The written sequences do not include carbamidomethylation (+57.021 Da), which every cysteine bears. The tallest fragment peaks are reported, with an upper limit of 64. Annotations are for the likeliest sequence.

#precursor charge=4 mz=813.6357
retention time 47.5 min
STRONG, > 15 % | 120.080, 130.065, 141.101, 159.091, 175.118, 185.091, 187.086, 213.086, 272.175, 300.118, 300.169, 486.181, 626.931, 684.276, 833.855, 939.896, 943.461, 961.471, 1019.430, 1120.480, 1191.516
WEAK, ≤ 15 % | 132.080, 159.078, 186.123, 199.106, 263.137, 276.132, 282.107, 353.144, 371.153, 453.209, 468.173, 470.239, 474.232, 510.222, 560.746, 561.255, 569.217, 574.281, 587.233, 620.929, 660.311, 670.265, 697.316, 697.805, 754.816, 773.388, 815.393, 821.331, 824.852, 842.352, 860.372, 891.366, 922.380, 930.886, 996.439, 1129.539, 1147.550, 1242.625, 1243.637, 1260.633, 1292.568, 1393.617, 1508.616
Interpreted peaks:
immonium F 120.08
immonium W 159.09
y1 175.12
int(SP) 185.09
int(PT) 199.11
int(PD) 213.09
a2 272.18
int(FQ) 276.13
int(PDS-H2O) 282.11
int(PDS) 300.12
b2 300.17
int(PDSA) 371.15
y3 453.21
b4-H2O 470.24
int(PTFQ) 474.23
int(PDSAD) 486.18
y8^2 510.22
y9^2 560.75
int(PDSADT) 587.23
y17^3 626.93
int(PTFQW) 660.31
y5 684.28
y12^2 697.32
y13^2 754.82
b7-H2O 815.39
y6 821.33
y15-H2O^2 824.85
y15^2 833.86
y16^2 891.37
y7 922.38
y17-H2O^2 930.89
y17^2 939.90
b8-H2O 943.46
b8 961.47
y18^2 996.44
y8 1019.43
y9 1120.48
b9-H2O 1129.54
b9 1147.55
y10 1191.52
b10-H2O 1242.63
b10-H2O+i 1243.64
b10 1260.63
y11 1292.57
y12 1393.62
y13 1508.62
Best match: LWTSPTFQWLIPDSADTTATPTHCAYDR [0.99]
Modified residues: only the fixed ones | Theoretical neutral mass: 3250.5030 Da | Intensity explained: 84% | Taxon: Homo sapiens | Precursor neutral mass: 3250.514 Da

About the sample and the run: This sample is of Homo sapiens origin. Experimental condition: material: urine; clinical group: healthy; extract: protein fraction (ultrafiltration retentate, digested); fraction: fraction 6; method: LC-MS/MS, Q Exactive. Which fragmentation method? HCD.